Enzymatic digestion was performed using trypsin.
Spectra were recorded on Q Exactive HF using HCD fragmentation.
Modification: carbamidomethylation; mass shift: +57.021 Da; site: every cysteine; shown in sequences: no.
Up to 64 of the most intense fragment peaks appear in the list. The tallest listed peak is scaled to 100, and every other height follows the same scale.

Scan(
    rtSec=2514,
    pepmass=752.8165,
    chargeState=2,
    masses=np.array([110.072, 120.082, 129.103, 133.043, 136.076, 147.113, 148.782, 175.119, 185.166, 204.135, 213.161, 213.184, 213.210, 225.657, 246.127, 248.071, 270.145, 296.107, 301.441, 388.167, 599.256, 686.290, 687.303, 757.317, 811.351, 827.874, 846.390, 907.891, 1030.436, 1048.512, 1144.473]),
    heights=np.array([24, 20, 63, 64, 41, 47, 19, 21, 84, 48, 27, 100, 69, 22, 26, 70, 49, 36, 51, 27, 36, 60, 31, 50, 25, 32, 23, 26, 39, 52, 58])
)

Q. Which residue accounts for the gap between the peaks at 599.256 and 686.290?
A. The two peaks differ by 87.034; this matches serine (S), residue mass 87.032.

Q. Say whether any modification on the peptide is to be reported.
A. No modifications to list.

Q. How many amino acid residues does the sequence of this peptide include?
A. 12 residues in total.

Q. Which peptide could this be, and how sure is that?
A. SCLNCLASYCEK
P(correct): 99%

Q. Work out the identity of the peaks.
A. 147.113 y1, 599.256 y4, 686.290 y5, 757.317 y6, 1030.436 y8, 1144.473 y9, 248.071 b2, 129.103 y1-H2O, 388.167 CLN internal, 133.043 imm C(cam), 136.076 imm Y

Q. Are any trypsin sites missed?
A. It has none.

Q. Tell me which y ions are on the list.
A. y1, y4, y5, y6, y8 and y9.

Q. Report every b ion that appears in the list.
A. b2.

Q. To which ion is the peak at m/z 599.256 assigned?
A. m/z 599.256 is assigned as y4, that is, the last 4 residues (YCEK), charge 1+.